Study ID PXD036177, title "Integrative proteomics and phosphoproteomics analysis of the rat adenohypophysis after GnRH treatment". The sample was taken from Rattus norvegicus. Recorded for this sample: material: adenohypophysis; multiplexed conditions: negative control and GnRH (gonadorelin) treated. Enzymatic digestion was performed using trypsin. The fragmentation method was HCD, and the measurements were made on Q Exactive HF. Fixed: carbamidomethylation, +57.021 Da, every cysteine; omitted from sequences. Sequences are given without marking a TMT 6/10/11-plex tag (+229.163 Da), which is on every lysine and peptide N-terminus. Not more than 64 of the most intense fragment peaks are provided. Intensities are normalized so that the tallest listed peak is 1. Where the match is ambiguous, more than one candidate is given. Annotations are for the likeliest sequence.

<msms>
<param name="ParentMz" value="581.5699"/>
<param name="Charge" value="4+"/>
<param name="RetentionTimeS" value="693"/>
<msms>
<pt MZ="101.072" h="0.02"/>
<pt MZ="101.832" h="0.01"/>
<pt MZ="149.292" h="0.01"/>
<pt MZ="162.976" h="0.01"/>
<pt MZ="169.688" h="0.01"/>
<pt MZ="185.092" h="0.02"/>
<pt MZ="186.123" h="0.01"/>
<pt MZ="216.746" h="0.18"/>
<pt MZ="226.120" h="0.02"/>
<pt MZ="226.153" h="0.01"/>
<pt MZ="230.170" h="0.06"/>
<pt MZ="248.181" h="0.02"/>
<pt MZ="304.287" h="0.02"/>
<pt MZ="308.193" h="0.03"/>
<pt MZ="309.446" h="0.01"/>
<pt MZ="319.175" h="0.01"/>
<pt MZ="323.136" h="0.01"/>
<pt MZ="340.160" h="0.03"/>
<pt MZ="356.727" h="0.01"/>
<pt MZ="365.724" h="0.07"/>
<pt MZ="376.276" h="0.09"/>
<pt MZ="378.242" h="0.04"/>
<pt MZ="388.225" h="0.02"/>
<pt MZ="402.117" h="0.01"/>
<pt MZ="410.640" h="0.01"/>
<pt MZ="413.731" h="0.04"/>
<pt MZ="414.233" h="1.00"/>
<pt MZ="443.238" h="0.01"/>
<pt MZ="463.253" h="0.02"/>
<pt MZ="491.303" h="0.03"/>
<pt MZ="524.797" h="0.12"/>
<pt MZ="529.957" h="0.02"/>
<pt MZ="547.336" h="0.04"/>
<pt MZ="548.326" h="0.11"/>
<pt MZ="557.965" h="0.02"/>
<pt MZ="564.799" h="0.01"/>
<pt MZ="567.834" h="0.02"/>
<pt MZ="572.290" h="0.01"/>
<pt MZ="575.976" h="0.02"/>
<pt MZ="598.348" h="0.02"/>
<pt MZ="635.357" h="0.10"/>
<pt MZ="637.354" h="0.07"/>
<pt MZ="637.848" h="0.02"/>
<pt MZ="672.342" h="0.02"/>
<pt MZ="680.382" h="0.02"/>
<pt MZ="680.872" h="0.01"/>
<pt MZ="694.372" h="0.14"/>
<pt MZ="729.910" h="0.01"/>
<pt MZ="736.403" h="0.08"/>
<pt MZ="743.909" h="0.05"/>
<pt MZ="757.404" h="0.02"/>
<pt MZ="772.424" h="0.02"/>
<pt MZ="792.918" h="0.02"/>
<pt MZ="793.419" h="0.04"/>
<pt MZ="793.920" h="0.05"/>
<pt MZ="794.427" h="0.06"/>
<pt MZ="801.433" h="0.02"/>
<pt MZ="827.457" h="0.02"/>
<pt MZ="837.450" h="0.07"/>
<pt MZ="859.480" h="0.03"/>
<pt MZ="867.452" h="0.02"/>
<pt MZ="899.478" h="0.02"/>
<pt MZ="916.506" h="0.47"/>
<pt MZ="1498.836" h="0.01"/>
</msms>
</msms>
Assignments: y1 +K 376.276, y2 +D 491.303, y3 +G 548.326, y4 +S 635.357, y5 +T 736.403, y6 +T 837.450, b8(2+) 524.797, b10(2+) +PQ 637.354, b11(2+) +N 694.372, b11(3+) 463.253, b12(2+) +V 743.909, b13(2+) +T 794.427, b13(3+) 529.957, y13-H2O(2+) 757.404, b5-NH3(2+) 388.225, int. PAG 226.120, int. PQN 340.160, immonium Q 101.072, whole tag 230.170
Leading candidate: TAHRPAGQPQNVTTSGDK, probability 99%
PTMs: only the fixed ones
Molecular formula: C92[13C]8H165N29[15N]2O32
Calculated mass: 2322.2446 Da
Mass error: +2.5 ppm
Explained intensity: 31%
Backbone bonds with an ion: 9 of 17
From protein: ADP-ribosylation factor GTPase-activating protein 1 (Arfgap1, Q62848)
Species: Rattus norvegicus
Measured neutral mass: 2322.250 Da
Residues the ladder does not order: T1-Q8, P9-Q10